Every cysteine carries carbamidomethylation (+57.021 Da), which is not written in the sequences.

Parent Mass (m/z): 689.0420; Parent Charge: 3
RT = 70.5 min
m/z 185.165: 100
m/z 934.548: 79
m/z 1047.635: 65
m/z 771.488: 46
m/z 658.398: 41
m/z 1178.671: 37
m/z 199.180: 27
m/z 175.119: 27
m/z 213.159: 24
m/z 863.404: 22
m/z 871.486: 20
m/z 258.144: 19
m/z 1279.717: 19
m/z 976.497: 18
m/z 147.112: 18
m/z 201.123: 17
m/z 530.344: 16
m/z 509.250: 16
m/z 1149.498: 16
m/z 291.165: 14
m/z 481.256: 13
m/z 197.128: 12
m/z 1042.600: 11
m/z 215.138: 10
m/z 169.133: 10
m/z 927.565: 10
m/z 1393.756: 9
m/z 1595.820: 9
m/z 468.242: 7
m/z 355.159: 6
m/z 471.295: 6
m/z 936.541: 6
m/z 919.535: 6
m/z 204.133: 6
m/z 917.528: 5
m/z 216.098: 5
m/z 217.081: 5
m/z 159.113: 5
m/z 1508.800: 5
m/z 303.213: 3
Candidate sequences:
#1 VISGLSDNTMLYLQNLRK - 0.99
Chemical formula: C90H153N25O28S
Bonds covered: 13 of 17
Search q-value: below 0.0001
Measured neutral mass: 2064.104 Da
Order taken from the database: V1-I2, S3-L5, N15-L16
Assigned peaks:
y1	147.112
a2	185.165
internal IS	201.123
b2	213.159
internal NT	216.098
internal ISG	258.144
y2	303.213
y4	530.344
y5	658.398
y6	771.488
y7-NH3	917.528
y7	934.548
y8	1047.635
y9	1178.671
y10	1279.717
y11	1393.756
y12	1508.800
y13	1595.820

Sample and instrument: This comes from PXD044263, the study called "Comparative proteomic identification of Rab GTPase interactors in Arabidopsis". The sample is from Arabidopsis thaliana. Conditions of this sample: strain: Col-0; material: roots; treatment: naphthyl acetic acid; dose: 5 µM; time: 3 days after treatment (17 days growth); medium: 0.3x Murashige and Skoog, 1% sucrose, liquid; extract: anti-GFP co-immunoprecipitation of crosslinked microsomes. Digestion enzyme: trypsin. MS/MS acquired on Q Exactive.